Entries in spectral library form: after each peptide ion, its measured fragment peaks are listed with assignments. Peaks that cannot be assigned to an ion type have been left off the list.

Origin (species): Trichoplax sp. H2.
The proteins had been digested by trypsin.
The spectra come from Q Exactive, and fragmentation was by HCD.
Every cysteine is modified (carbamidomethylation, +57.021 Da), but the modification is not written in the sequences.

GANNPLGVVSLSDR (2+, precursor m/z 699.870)
101.071	17	a2
129.066	17	b2
173.127	4	SL-CO internal
175.119	28	y1
183.149	11	PL-CO internal
186.088	3	AN internal
187.108	3	VS internal
201.099	5	NN-CO internal
201.122	12	SL internal
211.144	11	PL internal
212.103	4	NP internal
229.093	21	NN internal
243.108	12	b3
268.164	5	PLG internal
339.141	3	b4-H2O
340.124	17	b4-NH3
357.150	16	b4
367.235	6	PLGV internal
377.178	17	y3
437.176	10	b5-NH3
490.262	12	y4
521.795	18	y10 2+
550.264	13	b6-NH3
567.292	4	b6
577.294	31	y5
607.280	4	b7-NH3
676.361	50	y6
775.431	17	y7
804.432	3	b9-H2O
832.450	68	y8
945.534	21	y9
1042.588	100	y10
Estimated confidence: 99%